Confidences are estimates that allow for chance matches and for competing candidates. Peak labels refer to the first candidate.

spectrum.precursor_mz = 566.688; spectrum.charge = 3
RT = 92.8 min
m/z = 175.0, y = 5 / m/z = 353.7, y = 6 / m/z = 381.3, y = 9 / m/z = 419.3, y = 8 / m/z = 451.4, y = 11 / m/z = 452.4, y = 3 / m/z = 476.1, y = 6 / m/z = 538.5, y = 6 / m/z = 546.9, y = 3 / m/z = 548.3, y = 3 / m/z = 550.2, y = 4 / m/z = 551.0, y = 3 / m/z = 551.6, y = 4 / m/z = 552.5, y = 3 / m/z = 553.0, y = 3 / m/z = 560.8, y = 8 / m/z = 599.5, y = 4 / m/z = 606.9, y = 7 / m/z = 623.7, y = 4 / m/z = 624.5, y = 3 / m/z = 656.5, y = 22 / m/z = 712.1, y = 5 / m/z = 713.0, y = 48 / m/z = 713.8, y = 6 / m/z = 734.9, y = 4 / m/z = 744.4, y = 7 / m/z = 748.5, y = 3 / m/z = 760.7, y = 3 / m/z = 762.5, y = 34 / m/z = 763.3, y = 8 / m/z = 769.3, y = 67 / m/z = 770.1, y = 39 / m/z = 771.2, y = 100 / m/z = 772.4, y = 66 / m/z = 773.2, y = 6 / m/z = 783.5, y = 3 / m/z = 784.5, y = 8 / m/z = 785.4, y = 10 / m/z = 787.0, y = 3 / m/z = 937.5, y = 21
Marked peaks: 175.0 (y1 +R) | 599.5 (y5) | 937.5 (y8 +PQL) | 419.3 (b1 +(+304.21)-N) | 381.3 (b3^2+ +WR) | 550.2 (b6^2+ +PQL) | 606.9 (b7^2+ +L) | 656.5 (b8^2+ +V) | 713.0 (b9^2+ +L) | 762.5 (b10^2+ +V) | 560.8 (precursor-18^3+)
Best match: (+304.21)-NWRPQLLVLVR - firm
Modified residues: a TMTpro tag on the N-terminus | Intensity explained: 30% | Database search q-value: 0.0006 | Measured neutral mass: 1697.042 Da

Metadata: Species of origin: Mus musculus. Experimental condition: material: retina; mixed conditions: nine mouse strains at 4, 12 and 18 months, both sexes, plus pooled carrier channel. Peptides were generated by digestion with trypsin. These are CID spectra acquired on Orbitrap Eclipse. Low-resolution MS/MS; allow 0.5 m/z on fragment masses.